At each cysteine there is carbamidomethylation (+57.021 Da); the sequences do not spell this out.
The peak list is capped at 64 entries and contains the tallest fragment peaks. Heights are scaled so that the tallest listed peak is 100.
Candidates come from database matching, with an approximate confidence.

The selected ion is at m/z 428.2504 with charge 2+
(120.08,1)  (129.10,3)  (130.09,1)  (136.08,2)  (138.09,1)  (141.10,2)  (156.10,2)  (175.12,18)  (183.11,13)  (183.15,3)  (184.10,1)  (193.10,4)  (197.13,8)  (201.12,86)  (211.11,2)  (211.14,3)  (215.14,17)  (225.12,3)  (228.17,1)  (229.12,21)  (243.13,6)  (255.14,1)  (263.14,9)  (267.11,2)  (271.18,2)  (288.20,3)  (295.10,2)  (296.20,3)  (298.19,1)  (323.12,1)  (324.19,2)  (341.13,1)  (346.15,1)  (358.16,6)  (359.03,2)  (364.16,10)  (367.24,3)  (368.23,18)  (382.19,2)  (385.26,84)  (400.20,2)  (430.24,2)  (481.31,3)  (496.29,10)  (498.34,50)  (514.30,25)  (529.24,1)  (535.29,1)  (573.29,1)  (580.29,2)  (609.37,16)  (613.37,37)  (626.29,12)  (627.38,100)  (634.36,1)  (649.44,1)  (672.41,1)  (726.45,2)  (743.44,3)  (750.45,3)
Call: DLELPLR [95%]
Formula: C38H66N10O12 | Calculated monoisotopic mass: 854.4862 Da | Mass error: +0.1 ppm | Matched intensity: 71% | Backbone bonds with an ion: 5 of 6 | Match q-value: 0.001
Fragment ions:
  175.12 y_1
  183.15 LP-CO internal
  201.12 a_2
  211.11 b_2-H2O
  211.14 LP internal
  215.14 LE-CO internal
  225.12 LE-H2O internal
  229.12 b_2
  243.13 LE internal
  271.18 y_2-NH3
  288.20 y_2
  358.16 b_3
  367.24 y_3-H2O
  368.23 y_3-NH3
  385.26 y_3
  481.31 y_4-NH3
  498.34 y_4
  609.37 y_5-H2O
  627.38 y_5

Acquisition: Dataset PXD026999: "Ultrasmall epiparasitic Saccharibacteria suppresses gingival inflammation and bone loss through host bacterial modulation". Species sampled: Schaalia odontolytica. Cells grown 24 h in BHI; SDS boiling, freeze-thaw and washes to purify cell walls; mutanolysin release of cell wall proteins; FASP trypsin digestion; C18 cleanup; nanoLC-MS/MS on Orbitrap Fusion. Recorded for this sample: material: cell wall; medium: brain heart infusion (BHI) broth; time: 24 h growth; extract: mutanolysin-released cell wall proteins. Protein cleavage by trypsin. Recorded on Orbitrap Fusion.